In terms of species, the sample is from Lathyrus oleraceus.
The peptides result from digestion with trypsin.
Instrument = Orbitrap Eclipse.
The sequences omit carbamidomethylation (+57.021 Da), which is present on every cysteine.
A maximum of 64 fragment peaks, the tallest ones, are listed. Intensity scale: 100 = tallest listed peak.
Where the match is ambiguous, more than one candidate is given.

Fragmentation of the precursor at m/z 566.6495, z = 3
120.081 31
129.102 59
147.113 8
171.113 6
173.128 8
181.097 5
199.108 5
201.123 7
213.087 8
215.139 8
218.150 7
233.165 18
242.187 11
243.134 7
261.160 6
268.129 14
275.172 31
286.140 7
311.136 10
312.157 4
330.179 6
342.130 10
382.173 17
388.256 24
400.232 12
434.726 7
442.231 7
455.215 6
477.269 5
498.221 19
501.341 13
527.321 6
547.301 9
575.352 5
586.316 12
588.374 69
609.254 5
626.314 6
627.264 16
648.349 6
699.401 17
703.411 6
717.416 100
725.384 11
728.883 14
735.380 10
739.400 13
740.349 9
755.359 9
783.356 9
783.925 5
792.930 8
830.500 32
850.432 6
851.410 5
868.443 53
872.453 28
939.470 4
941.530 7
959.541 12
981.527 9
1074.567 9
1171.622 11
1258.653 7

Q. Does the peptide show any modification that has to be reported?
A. No.

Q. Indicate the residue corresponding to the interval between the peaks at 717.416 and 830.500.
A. The gap amounts to 113.084; the matching residue is leucine or isoleucine (L/I) at residue mass 113.084.

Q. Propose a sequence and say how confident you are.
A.
#1 IKPTSPDELESLLGAK | secure, 99%

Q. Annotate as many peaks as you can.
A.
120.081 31 n/a
129.102 59 y1-H2O
147.113 8 y1
171.113 6 internal-LG
173.128 8 n/a
181.097 5 internal-PT-H2O
199.108 5 internal-PT
201.123 7 y2-NH3
213.087 8 internal-PD
215.139 8 internal-EL-CO
218.150 7 y2
233.165 18 n/a
242.187 11 b2
243.134 7 internal-EL
261.160 6 n/a
268.129 14 internal-PTS-H2O
275.172 31 y3
286.140 7 internal-PTS
311.136 10 n/a
312.157 4 n/a
330.179 6 n/a
342.130 10 internal-PDE
382.173 17 n/a
388.256 24 y4
400.232 12 n/a
434.726 7 b8(2+)
442.231 7 n/a
455.215 6 internal-PDEL
477.269 5 n/a
498.221 19 internal-PTSPD
501.341 13 y5
527.321 6 b5
547.301 9 n/a
575.352 5 n/a
586.316 12 y11(2+)
588.374 69 y6
609.254 5 n/a
626.314 6 n/a
627.264 16 internal-PTSPDE
648.349 6 n/a
699.401 17 y7-H2O
703.411 6 n/a
717.416 100 y7
725.384 11 n/a
728.883 14 y14(2+)
735.380 10 n/a
739.400 13 b7
740.349 9 n/a
755.359 9 n/a
783.356 9 n/a
783.925 5 y15-H2O(2+)
792.930 8 y15(2+)
830.500 32 y8
850.432 6 b8-H2O
851.410 5 b8-NH3
868.443 53 b8
872.453 28 n/a
939.470 4 n/a
941.530 7 y9-H2O
959.541 12 y9
981.527 9 b9
1074.567 9 y10
1171.622 11 y11
1258.653 7 y12

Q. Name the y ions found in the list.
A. y1, y2, y3, y4, y5, y6, y7, y8, y9, y10, y11, y12, y14 and y15.

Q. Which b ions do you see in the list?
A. b2, b5, b7, b8 and b9.

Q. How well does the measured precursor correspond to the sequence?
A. By calculation the m/z is 566.6488, which means an error of +1.1 ppm.